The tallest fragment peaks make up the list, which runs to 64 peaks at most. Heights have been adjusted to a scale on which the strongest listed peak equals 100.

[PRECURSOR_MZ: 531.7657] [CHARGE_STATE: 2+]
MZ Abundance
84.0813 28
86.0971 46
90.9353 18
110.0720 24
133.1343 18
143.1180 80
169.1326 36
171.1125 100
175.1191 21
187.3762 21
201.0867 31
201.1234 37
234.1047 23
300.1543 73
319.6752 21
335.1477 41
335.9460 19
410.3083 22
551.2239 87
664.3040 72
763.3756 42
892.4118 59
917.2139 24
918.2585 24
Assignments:
175.1191 y1 +R
335.1477 y2 +C(+57.02)
551.2239 y4 +SE
664.3040 y5 +L
763.3756 y6 +V
892.4118 y7 +E
171.1125 b2 +VA
300.1543 b3 +E
143.1180 a2
201.0867 int AE
201.1234 int LS
86.0971 Imm-L/I
Assignment: VAEVLSEC(+57.02)R 99%
Molecular formula: C43H75N13O16S; Mass error: -0.7 ppm; Bonds covered: 6 of 8; Protein's organism: Homo sapiens

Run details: The biological source of the sample is Homo sapiens. Instrument for these spectra: Q Exactive.